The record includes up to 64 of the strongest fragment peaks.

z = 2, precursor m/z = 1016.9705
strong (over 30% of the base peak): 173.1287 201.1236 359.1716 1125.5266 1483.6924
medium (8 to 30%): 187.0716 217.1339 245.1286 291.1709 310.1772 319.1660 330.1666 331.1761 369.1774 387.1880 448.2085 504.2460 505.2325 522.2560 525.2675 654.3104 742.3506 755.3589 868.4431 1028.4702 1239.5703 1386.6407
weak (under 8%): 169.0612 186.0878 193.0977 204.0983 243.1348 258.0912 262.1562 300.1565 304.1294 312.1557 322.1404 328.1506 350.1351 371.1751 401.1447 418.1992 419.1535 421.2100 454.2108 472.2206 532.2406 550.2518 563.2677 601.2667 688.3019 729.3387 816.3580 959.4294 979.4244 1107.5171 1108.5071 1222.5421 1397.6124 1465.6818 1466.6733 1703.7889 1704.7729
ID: SLEGYPFNPC(+57.02)LTESQYK
Probability correct: 99%
Mods: carbamidomethylation on C10; Formula: C91H133N21O30S; Calculated mass: 2031.9248 Da; Precursor error: +0.8 ppm; Matched intensity: 81%; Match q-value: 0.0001
Fragment matches: 310.1772 = y2 | 525.2675 = y4 | 654.3104 = y5 | 755.3589 = y6 | 868.4431 = y7 | 1028.4702 = y8 | 1125.5266 = y9 | 563.2677 = y9++ | 1239.5703 = y10 | 1386.6407 = y11 | 1483.6924 = y12 | 742.3506 = y12++ | 1703.7889 = y14 | 201.1236 = b2 | 330.1666 = b3 | 387.1880 = b4 | 550.2518 = b5 | 421.2100 = y3-NH3 | 1107.5171 = y9-H2O | 1108.5071 = y9-NH3 | 1222.5421 = y10-NH3 | 1465.6818 = y12-H2O | 1466.6733 = y12-NH3 | 312.1557 = b3-H2O | 369.1774 = b4-H2O | 532.2406 = b5-H2O | 173.1287 = a2 | 522.2560 = a5 | 169.0612 = int EG-H2O | 187.0716 = int EG | 217.1339 = int PF-CO | 243.1348 = int LE | 245.1286 = int PF | 258.0912 = int PC(+57.02) | 300.1565 = int LEG | 350.1351 = int EGY | 359.1716 = int PFN | 371.1751 = int PC(+57.02)L | 472.2206 = int PC(+57.02)LT | 601.2667 = int PC(+57.02)LTE | 688.3019 = int PC(+57.02)LTES | 729.3387 = int PFNPC(+57.02)L

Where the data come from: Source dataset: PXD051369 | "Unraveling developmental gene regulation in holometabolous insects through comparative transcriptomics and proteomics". Organism(s): Bombyx mori. Conditions of this sample: material: whole animal; time: egg, freshly laid (white); stage: egg. The digesting enzyme was trypsin. Acquired on Orbitrap Exploris 480 with HCD.